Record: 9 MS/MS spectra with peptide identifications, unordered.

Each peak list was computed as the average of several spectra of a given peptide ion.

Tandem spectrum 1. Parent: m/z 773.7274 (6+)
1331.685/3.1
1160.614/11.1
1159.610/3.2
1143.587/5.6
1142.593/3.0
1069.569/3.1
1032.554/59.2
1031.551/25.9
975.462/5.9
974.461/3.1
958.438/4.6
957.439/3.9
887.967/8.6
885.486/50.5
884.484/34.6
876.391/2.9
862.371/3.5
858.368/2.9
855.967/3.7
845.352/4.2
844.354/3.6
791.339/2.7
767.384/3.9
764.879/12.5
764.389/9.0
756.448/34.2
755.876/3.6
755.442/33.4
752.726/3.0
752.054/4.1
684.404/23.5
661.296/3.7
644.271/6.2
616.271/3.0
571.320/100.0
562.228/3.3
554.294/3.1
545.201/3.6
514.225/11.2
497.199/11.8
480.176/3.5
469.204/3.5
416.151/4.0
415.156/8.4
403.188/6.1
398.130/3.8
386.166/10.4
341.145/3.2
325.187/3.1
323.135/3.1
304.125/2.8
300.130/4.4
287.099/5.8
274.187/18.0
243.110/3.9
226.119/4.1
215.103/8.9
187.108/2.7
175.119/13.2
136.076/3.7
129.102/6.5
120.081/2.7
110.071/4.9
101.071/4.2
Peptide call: IGVMMSHVSYAGHLAQAGVDITLIYAGAHKVDGN[Deamidated]QFEALPAEVR
Reliability: fairly confident
PTMs: deamidation on N34 | Residues whose order the peaks leave open: I1-L23, I24-N34, P40-E42
Marked peaks:
1331.685/3.1 (?)
1160.614/11.1 (?)
1159.610/3.2 (y10)
1143.587/5.6 (y21(2+))
1142.593/3.0 (y10-NH3)
1069.569/3.1 (?)
1032.554/59.2 (?)
1031.551/25.9 (y9)
975.462/5.9 (?)
974.461/3.1 (?)
958.438/4.6 (?)
957.439/3.9 (?)
887.967/8.6 (?)
885.486/50.5 (?)
884.484/34.6 (y8)
876.391/2.9 (?)
862.371/3.5 (?)
858.368/2.9 (?)
855.967/3.7 (?)
845.352/4.2 (?)
844.354/3.6 (?)
791.339/2.7 (?)
767.384/3.9 (?)
764.879/12.5 (?)
764.389/9.0 (?)
756.448/34.2 (?)
755.876/3.6 (?)
755.442/33.4 (y7)
752.726/3.0 (?)
752.054/4.1 (?)
684.404/23.5 (y6)
661.296/3.7 (?)
644.271/6.2 (?)
616.271/3.0 (?)
571.320/100.0 (y5)
562.228/3.3 (?)
554.294/3.1 (y5-NH3)
545.201/3.6 (?)
514.225/11.2 (?)
497.199/11.8 (?)
480.176/3.5 (?)
469.204/3.5 (?)
416.151/4.0 (?)
415.156/8.4 (?)
403.188/6.1 (?)
398.130/3.8 (?)
386.166/10.4 (?)
341.145/3.2 (?)
325.187/3.1 (?)
323.135/3.1 (?)
304.125/2.8 (?)
300.130/4.4 (?)
287.099/5.8 (?)
274.187/18.0 (y2)
243.110/3.9 (?)
226.119/4.1 (?)
215.103/8.9 (internal VD)
187.108/2.7 (internal VS)
175.119/13.2 (y1)
136.076/3.7 (imm Y)
129.102/6.5 (?)
120.081/2.7 (imm F)
110.071/4.9 (imm H)
101.071/4.2 (imm Q)

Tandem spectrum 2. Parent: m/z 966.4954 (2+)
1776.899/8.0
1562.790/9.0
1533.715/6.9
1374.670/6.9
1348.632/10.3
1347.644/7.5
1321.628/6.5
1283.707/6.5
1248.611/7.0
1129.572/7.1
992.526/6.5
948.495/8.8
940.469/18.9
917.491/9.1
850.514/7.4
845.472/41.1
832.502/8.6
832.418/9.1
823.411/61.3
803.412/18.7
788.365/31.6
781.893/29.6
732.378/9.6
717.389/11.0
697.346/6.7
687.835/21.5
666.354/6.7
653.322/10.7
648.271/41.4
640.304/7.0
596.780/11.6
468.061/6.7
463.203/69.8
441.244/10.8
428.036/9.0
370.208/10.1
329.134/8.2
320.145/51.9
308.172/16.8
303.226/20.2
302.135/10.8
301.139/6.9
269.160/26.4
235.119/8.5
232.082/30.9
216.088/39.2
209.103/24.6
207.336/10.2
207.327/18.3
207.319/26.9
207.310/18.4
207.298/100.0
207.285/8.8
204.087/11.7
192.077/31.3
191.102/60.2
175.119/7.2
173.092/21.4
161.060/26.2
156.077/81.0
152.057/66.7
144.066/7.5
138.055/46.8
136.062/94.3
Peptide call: IVSTQHHHHDLSVATLH
Reliability: confident
PTMs: none | Protein: Nickel-responsive regulator (nikR, P0A6Z6) | Protein positions: 71-87 | Residues whose order the peaks leave open: I1-H6, H9-D10, S12-V13
Marked peaks:
1776.899/8.0 (b16)
1562.790/9.0 (b14)
1533.715/6.9 (?)
1374.670/6.9 (b12-H2O)
1348.632/10.3 (?)
1347.644/7.5 (?)
1321.628/6.5 (?)
1283.707/6.5 (?)
1248.611/7.0 (y11-H2O)
1129.572/7.1 (y10)
992.526/6.5 (y9)
948.495/8.8 (?)
940.469/18.9 (b8)
917.491/9.1 (?)
850.514/7.4 (?)
845.472/41.1 (?)
832.502/8.6 (?)
832.418/9.1 (b15(2+))
823.411/61.3 (b15-H2O(2+))
803.412/18.7 (b7)
788.365/31.6 (?)
781.893/29.6 (b14(2+))
732.378/9.6 (?)
717.389/11.0 (?)
697.346/6.7 (?)
687.835/21.5 (b12-H2O(2+))
666.354/6.7 (b6)
653.322/10.7 (b11(2+))
648.271/41.4 (?)
640.304/7.0 (?)
596.780/11.6 (b10(2+))
468.061/6.7 (?)
463.203/69.8 (?)
441.244/10.8 (y4)
428.036/9.0 (?)
370.208/10.1 (y3)
329.134/8.2 (?)
320.145/51.9 (?)
308.172/16.8 (?)
303.226/20.2 (?)
302.135/10.8 (?)
301.139/6.9 (?)
269.160/26.4 (y2)
235.119/8.5 (?)
232.082/30.9 (?)
216.088/39.2 (?)
209.103/24.6 (?)
207.336/10.2 (?)
207.327/18.3 (?)
207.319/26.9 (?)
207.310/18.4 (?)
207.298/100.0 (?)
207.285/8.8 (?)
204.087/11.7 (?)
192.077/31.3 (?)
191.102/60.2 (?)
175.119/7.2 (?)
173.092/21.4 (?)
161.060/26.2 (?)
156.077/81.0 (y1)
152.057/66.7 (?)
144.066/7.5 (?)
138.055/46.8 (?)
136.062/94.3 (?)

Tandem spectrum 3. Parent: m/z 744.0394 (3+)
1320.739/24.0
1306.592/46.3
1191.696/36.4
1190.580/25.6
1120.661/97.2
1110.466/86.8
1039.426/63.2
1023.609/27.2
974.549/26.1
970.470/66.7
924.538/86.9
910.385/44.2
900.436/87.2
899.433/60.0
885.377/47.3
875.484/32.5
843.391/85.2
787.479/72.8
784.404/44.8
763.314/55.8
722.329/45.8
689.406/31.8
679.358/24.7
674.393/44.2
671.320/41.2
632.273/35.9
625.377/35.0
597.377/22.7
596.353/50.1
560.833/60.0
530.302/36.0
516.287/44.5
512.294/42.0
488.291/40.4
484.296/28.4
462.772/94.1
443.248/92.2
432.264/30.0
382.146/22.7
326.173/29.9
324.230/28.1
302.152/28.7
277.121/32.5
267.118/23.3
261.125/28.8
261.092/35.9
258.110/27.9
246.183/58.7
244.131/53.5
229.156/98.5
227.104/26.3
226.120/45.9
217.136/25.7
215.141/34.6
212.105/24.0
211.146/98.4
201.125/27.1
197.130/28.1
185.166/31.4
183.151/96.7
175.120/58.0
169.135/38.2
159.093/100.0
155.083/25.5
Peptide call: KDMQEMFEAPVHLELWVK
Reliability: confident
PTMs: none | Protein: GTPase Era (era, P06616) | Protein positions: 263-280 | Residues whose order the peaks leave open: K1-D2, M3-E5, V17-K18
Marked peaks:
1320.739/24.0 (y11)
1306.592/46.3 (b11)
1191.696/36.4 (y10)
1190.580/25.6 (?)
1120.661/97.2 (y9)
1110.466/86.8 (b9)
1039.426/63.2 (b8)
1023.609/27.2 (y8)
974.549/26.1 (?)
970.470/66.7 (?)
924.538/86.9 (y7)
910.385/44.2 (b7)
900.436/87.2 (?)
899.433/60.0 (?)
885.377/47.3 (?)
875.484/32.5 (?)
843.391/85.2 (b14(2+))
787.479/72.8 (y6)
784.404/44.8 (?)
763.314/55.8 (b6)
722.329/45.8 (b12(2+))
689.406/31.8 (internal PVHLEL)
679.358/24.7 (?)
674.393/44.2 (y5)
671.320/41.2 (?)
632.273/35.9 (b5)
625.377/35.0 (?)
597.377/22.7 (?)
596.353/50.1 (y10(2+))
560.833/60.0 (y9(2+))
530.302/36.0 (?)
516.287/44.5 (?)
512.294/42.0 (?)
488.291/40.4 (?)
484.296/28.4 (?)
462.772/94.1 (y7(2+))
443.248/92.2 (?)
432.264/30.0 (y3)
382.146/22.7 (?)
326.173/29.9 (?)
324.230/28.1 (?)
302.152/28.7 (?)
277.121/32.5 (internal FE)
267.118/23.3 (?)
261.125/28.8 (?)
261.092/35.9 (internal EM)
258.110/27.9 (internal QE)
246.183/58.7 (y2)
244.131/53.5 (b2)
229.156/98.5 (y2-NH3)
227.104/26.3 (b2-NH3)
226.120/45.9 (b2-H2O)
217.136/25.7 (?)
215.141/34.6 (?)
212.105/24.0 (?)
211.146/98.4 (?)
201.125/27.1 (?)
197.130/28.1 (internal PV)
185.166/31.4 (?)
183.151/96.7 (?)
175.120/58.0 (?)
169.135/38.2 (internal PV-CO)
159.093/100.0 (imm W)
155.083/25.5 (?)

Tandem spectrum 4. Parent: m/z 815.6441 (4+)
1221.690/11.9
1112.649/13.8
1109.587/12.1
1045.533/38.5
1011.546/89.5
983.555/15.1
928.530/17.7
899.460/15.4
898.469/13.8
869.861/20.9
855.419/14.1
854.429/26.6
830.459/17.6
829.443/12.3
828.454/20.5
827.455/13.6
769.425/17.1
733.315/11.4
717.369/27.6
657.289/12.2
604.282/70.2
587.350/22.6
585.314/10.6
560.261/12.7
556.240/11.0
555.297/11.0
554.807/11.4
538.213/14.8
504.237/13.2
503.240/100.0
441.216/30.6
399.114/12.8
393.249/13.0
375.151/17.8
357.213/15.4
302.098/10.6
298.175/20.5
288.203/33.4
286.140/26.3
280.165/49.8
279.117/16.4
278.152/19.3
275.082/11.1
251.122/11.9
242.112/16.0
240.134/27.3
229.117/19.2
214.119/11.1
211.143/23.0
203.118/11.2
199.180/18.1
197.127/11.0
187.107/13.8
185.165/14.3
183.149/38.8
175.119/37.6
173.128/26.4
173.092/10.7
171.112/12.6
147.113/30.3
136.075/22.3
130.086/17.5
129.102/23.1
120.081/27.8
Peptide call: IGDVVRELEPLSLVN[Deamidated]C[Carbamidomethyl]SSEFC[Carbamidomethyl]HITPAC[Carbamidomethyl]R
Reliability: fairly confident
PTMs: deamidation on N15, carbamidomethylation on C16, carbamidomethylation on C21 and carbamidomethylation on C27 | Protein: HTH-type transcriptional repressor NsrR (nsrR, P0AF63) | Protein positions: 76-103 | Residues whose order the peaks leave open: I1-G2, V4-E7, L8-E9, S12-C16, S17-C21, P25-C27
Marked peaks:
1221.690/11.9 (b11)
1112.649/13.8 (?)
1109.587/12.1 (?)
1045.533/38.5 (?)
1011.546/89.5 (b9)
983.555/15.1 (a9)
928.530/17.7 (?)
899.460/15.4 (?)
898.469/13.8 (b16(2+))
869.861/20.9 (?)
855.419/14.1 (y7+i)
854.429/26.6 (y7)
830.459/17.6 (?)
829.443/12.3 (?)
828.454/20.5 (?)
827.455/13.6 (?)
769.425/17.1 (b7)
733.315/11.4 (?)
717.369/27.6 (y6)
657.289/12.2 (?)
604.282/70.2 (y5)
587.350/22.6 (?)
585.314/10.6 (?)
560.261/12.7 (?)
556.240/11.0 (?)
555.297/11.0 (?)
554.807/11.4 (b10(2+))
538.213/14.8 (?)
504.237/13.2 (y4+i)
503.240/100.0 (y4)
441.216/30.6 (?)
399.114/12.8 (?)
393.249/13.0 (?)
375.151/17.8 (?)
357.213/15.4 (?)
302.098/10.6 (?)
298.175/20.5 (internal PLS)
288.203/33.4 (?)
286.140/26.3 (b3)
280.165/49.8 (internal PLS-H2O)
279.117/16.4 (?)
278.152/19.3 (?)
275.082/11.1 (?)
251.122/11.9 (?)
242.112/16.0 (?)
240.134/27.3 (?)
229.117/19.2 (?)
214.119/11.1 (?)
211.143/23.0 (?)
203.118/11.2 (?)
199.180/18.1 (?)
197.127/11.0 (?)
187.107/13.8 (?)
185.165/14.3 (?)
183.149/38.8 (?)
175.119/37.6 (y1)
173.128/26.4 (?)
173.092/10.7 (?)
171.112/12.6 (b2)
147.113/30.3 (?)
136.075/22.3 (?)
130.086/17.5 (?)
129.102/23.1 (?)
120.081/27.8 (imm F)

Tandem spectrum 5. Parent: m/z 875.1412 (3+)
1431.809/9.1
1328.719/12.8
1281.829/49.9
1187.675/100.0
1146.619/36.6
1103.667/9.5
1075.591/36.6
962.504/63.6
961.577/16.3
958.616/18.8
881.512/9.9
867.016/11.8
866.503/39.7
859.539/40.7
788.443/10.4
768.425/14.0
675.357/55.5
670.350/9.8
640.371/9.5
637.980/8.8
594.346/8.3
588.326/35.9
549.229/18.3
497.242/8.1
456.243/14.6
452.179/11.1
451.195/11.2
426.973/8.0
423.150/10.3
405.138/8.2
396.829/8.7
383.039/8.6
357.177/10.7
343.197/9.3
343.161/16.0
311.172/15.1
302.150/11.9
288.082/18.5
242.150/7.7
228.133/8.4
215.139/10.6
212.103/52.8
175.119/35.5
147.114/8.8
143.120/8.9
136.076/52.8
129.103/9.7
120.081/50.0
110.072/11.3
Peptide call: INEVLAQLGLDPN[Deamidated]VALSSLSGGWLR
Reliability: confident
PTMs: deamidation on N13 | Protein: ATP-binding protein Uup (uup, P43672) | Protein positions: 139-163 | Residues whose order the peaks leave open: I1-N2, L5-A6, G9-V14, G21-L24
Marked peaks:
1431.809/9.1 (?)
1328.719/12.8 (?)
1281.829/49.9 (?)
1187.675/100.0 (?)
1146.619/36.6 (y11)
1103.667/9.5 (?)
1075.591/36.6 (y10)
962.504/63.6 (y9)
961.577/16.3 (?)
958.616/18.8 (?)
881.512/9.9 (b8)
867.016/11.8 (?)
866.503/39.7 (?)
859.539/40.7 (?)
788.443/10.4 (y7)
768.425/14.0 (b7)
675.357/55.5 (y6)
670.350/9.8 (?)
640.371/9.5 (b6)
637.980/8.8 (?)
594.346/8.3 (?)
588.326/35.9 (y5)
549.229/18.3 (?)
497.242/8.1 (?)
456.243/14.6 (b4)
452.179/11.1 (?)
451.195/11.2 (?)
426.973/8.0 (?)
423.150/10.3 (?)
405.138/8.2 (?)
396.829/8.7 (?)
383.039/8.6 (?)
357.177/10.7 (b3)
343.197/9.3 (?)
343.161/16.0 (internal NEV)
311.172/15.1 (?)
302.150/11.9 (?)
288.082/18.5 (?)
242.150/7.7 (?)
228.133/8.4 (b2)
215.139/10.6 (?)
212.103/52.8 (?)
175.119/35.5 (y1)
147.114/8.8 (?)
143.120/8.9 (?)
136.076/52.8 (?)
129.103/9.7 (?)
120.081/50.0 (?)
110.072/11.3 (?)

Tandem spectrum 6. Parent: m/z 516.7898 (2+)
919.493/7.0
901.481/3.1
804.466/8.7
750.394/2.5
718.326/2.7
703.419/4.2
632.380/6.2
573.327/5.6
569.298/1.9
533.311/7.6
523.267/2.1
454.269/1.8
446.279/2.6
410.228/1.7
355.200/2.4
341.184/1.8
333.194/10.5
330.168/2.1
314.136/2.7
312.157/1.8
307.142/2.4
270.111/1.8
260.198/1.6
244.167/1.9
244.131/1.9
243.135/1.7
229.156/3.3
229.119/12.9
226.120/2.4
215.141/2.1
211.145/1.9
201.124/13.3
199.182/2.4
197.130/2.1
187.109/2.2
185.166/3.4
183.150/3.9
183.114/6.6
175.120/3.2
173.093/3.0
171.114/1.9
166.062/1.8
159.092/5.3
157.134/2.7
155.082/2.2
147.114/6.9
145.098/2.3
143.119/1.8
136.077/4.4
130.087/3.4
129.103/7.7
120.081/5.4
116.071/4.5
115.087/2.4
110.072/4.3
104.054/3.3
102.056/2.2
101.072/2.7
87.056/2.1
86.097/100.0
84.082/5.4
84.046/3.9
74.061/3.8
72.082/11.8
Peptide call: IDTAVSLWK
Reliability: confident
PTMs: none | Residues whose order the peaks leave open: none
Marked peaks:
919.493/7.0 (y8)
901.481/3.1 (y8-H2O)
804.466/8.7 (y7)
750.394/2.5 (?)
718.326/2.7 (?)
703.419/4.2 (y6)
632.380/6.2 (y5)
573.327/5.6 (?)
569.298/1.9 (b6-H2O)
533.311/7.6 (y4)
523.267/2.1 (?)
454.269/1.8 (?)
446.279/2.6 (y3)
410.228/1.7 (?)
355.200/2.4 (?)
341.184/1.8 (?)
333.194/10.5 (y2)
330.168/2.1 (b3)
314.136/2.7 (?)
312.157/1.8 (b3-H2O)
307.142/2.4 (?)
270.111/1.8 (?)
260.198/1.6 (?)
244.167/1.9 (?)
244.131/1.9 (?)
243.135/1.7 (?)
229.156/3.3 (?)
229.119/12.9 (b2)
226.120/2.4 (?)
215.141/2.1 (?)
211.145/1.9 (?)
201.124/13.3 (a2)
199.182/2.4 (?)
197.130/2.1 (?)
187.109/2.2 (internal VS)
185.166/3.4 (?)
183.150/3.9 (?)
183.114/6.6 (?)
175.120/3.2 (?)
173.093/3.0 (internal TA)
171.114/1.9 (internal AV)
166.062/1.8 (?)
159.092/5.3 (imm W)
157.134/2.7 (?)
155.082/2.2 (internal TA-H2O)
147.114/6.9 (y1)
145.098/2.3 (internal TA-CO)
143.119/1.8 (internal AV-CO)
136.077/4.4 (?)
130.087/3.4 (y1-NH3)
129.103/7.7 (y1-H2O)
120.081/5.4 (?)
116.071/4.5 (?)
115.087/2.4 (?)
110.072/4.3 (?)
104.054/3.3 (?)
102.056/2.2 (?)
101.072/2.7 (?)
87.056/2.1 (?)
86.097/100.0 (imm L/I)
84.082/5.4 (imm K-NH3)
84.046/3.9 (?)
74.061/3.8 (imm T)
72.082/11.8 (imm V)

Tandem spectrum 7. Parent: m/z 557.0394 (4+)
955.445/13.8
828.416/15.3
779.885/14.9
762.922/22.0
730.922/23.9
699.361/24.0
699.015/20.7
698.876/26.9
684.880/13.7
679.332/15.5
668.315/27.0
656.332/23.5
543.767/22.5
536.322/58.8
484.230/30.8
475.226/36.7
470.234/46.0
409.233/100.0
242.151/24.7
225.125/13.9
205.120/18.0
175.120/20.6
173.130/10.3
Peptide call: IQQSINALHKHGMVSGDPHR
Reliability: fairly confident
PTMs: none | Residues whose order the peaks leave open: I1-Q2, Q3-I5, N6-L8, H9-H11, G12-V14, S15-D17, P18-H19
Marked peaks:
955.445/13.8 (y9)
828.416/15.3 (y15(2+))
779.885/14.9 (?)
762.922/22.0 (?)
730.922/23.9 (?)
699.361/24.0 (?)
699.015/20.7 (?)
698.876/26.9 (?)
684.880/13.7 (?)
679.332/15.5 (y12(2+))
668.315/27.0 (y6)
656.332/23.5 (?)
543.767/22.5 (?)
536.322/58.8 (?)
484.230/30.8 (?)
475.226/36.7 (?)
470.234/46.0 (?)
409.233/100.0 (y3)
242.151/24.7 (b2)
225.125/13.9 (b2-NH3)
205.120/18.0 (y3(2+))
175.120/20.6 (y1)
173.130/10.3 (?)

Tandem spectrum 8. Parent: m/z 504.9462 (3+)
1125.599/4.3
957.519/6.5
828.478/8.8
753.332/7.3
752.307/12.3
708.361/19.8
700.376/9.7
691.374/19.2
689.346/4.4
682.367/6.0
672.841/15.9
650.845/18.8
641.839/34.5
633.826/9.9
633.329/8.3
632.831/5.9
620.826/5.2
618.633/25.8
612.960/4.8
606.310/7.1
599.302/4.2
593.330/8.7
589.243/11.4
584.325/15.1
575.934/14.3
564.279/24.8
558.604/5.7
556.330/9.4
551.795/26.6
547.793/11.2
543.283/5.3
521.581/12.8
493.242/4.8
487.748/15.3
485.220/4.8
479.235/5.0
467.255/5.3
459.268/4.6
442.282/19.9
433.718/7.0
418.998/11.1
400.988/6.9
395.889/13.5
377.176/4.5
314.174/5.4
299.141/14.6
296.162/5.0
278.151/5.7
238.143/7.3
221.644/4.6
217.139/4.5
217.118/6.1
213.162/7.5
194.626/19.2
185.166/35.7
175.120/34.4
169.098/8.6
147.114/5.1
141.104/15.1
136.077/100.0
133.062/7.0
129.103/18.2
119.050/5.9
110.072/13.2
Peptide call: IVDGLLRENDGRR
Reliability: fairly confident
PTMs: none | Protein: Uroporphyrinogen decarboxylase (hemE, P29680) | Protein positions: 230-242 | Residues whose order the peaks leave open: G4-D10, G11-R12
Marked peaks:
1125.599/4.3 (b10)
957.519/6.5 (?)
828.478/8.8 (?)
753.332/7.3 (?)
752.307/12.3 (?)
708.361/19.8 (?)
700.376/9.7 (y12(2+))
691.374/19.2 (y12-H2O(2+))
689.346/4.4 (?)
682.367/6.0 (?)
672.841/15.9 (?)
650.845/18.8 (y11(2+))
641.839/34.5 (y11-H2O(2+))
633.826/9.9 (?)
633.329/8.3 (?)
632.831/5.9 (?)
620.826/5.2 (?)
618.633/25.8 (?)
612.960/4.8 (?)
606.310/7.1 (?)
599.302/4.2 (y5-H2O)
593.330/8.7 (y10(2+))
589.243/11.4 (?)
584.325/15.1 (y10-H2O(2+))
575.934/14.3 (?)
564.279/24.8 (?)
558.604/5.7 (?)
556.330/9.4 (?)
551.795/26.6 (?)
547.793/11.2 (?)
543.283/5.3 (?)
521.581/12.8 (?)
493.242/4.8 (?)
487.748/15.3 (?)
485.220/4.8 (?)
479.235/5.0 (?)
467.255/5.3 (y12(3+))
459.268/4.6 (?)
442.282/19.9 (?)
433.718/7.0 (?)
418.998/11.1 (?)
400.988/6.9 (?)
395.889/13.5 (y10(3+))
377.176/4.5 (?)
314.174/5.4 (?)
299.141/14.6 (?)
296.162/5.0 (?)
278.151/5.7 (?)
238.143/7.3 (?)
221.644/4.6 (?)
217.139/4.5 (?)
217.118/6.1 (?)
213.162/7.5 (b2)
194.626/19.2 (y3(2+))
185.166/35.7 (a2)
175.120/34.4 (y1)
169.098/8.6 (?)
147.114/5.1 (?)
141.104/15.1 (?)
136.077/100.0 (?)
133.062/7.0 (?)
129.103/18.2 (?)
119.050/5.9 (?)
110.072/13.2 (?)

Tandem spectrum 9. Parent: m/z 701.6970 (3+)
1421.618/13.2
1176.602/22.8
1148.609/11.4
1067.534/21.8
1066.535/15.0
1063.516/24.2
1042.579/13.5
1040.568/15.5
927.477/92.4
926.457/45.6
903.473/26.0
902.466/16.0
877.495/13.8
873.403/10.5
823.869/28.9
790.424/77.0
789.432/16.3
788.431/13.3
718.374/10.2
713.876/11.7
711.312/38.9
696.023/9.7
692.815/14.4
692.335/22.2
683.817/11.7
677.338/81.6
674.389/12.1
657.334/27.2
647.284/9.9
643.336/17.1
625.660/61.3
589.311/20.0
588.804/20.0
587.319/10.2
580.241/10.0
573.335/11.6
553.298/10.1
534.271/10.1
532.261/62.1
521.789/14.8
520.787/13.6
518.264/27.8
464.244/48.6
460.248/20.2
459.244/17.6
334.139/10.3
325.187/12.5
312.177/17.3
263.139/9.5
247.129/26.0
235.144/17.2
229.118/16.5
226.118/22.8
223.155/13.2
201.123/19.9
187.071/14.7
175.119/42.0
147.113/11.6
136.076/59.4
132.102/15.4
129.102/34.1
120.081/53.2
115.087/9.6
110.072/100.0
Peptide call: IDDRESPLHIHLGQVMSR
Reliability: fairly confident
PTMs: none | Protein: Ribosomal RNA small subunit methyltransferase E (rsmE, P0AGL7) | Protein positions: 71-88 | Residues whose order the peaks leave open: I1-D2, R4-L8, G13-S17
Marked peaks:
1421.618/13.2 (?)
1176.602/22.8 (b10)
1148.609/11.4 (a10)
1067.534/21.8 (?)
1066.535/15.0 (?)
1063.516/24.2 (b9)
1042.579/13.5 (?)
1040.568/15.5 (y9)
927.477/92.4 (y8)
926.457/45.6 (b8)
903.473/26.0 (?)
902.466/16.0 (?)
877.495/13.8 (?)
873.403/10.5 (?)
823.869/28.9 (?)
790.424/77.0 (y7)
789.432/16.3 (?)
788.431/13.3 (?)
718.374/10.2 (?)
713.876/11.7 (b12(2+))
711.312/38.9 (?)
696.023/9.7 (precursor-NH3(3+))
692.815/14.4 (?)
692.335/22.2 (?)
683.817/11.7 (?)
677.338/81.6 (y6)
674.389/12.1 (?)
657.334/27.2 (b11(2+))
647.284/9.9 (?)
643.336/17.1 (?)
625.660/61.3 (y16(3+))
589.311/20.0 (y10(2+))
588.804/20.0 (b10(2+))
587.319/10.2 (y15(3+))
580.241/10.0 (?)
573.335/11.6 (?)
553.298/10.1 (?)
534.271/10.1 (?)
532.261/62.1 (b9(2+))
521.789/14.8 (?)
520.787/13.6 (y9(2+))
518.264/27.8 (?)
464.244/48.6 (y8(2+))
460.248/20.2 (?)
459.244/17.6 (?)
334.139/10.3 (?)
325.187/12.5 (?)
312.177/17.3 (?)
263.139/9.5 (?)
247.129/26.0 (?)
235.144/17.2 (?)
229.118/16.5 (b2)
226.118/22.8 (?)
223.155/13.2 (?)
201.123/19.9 (a2)
187.071/14.7 (?)
175.119/42.0 (y1)
147.113/11.6 (?)
136.076/59.4 (?)
132.102/15.4 (?)
129.102/34.1 (?)
120.081/53.2 (?)
115.087/9.6 (?)
110.072/100.0 (imm H)

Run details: The sample derives from Escherichia coli. Fragmentation type: HCD.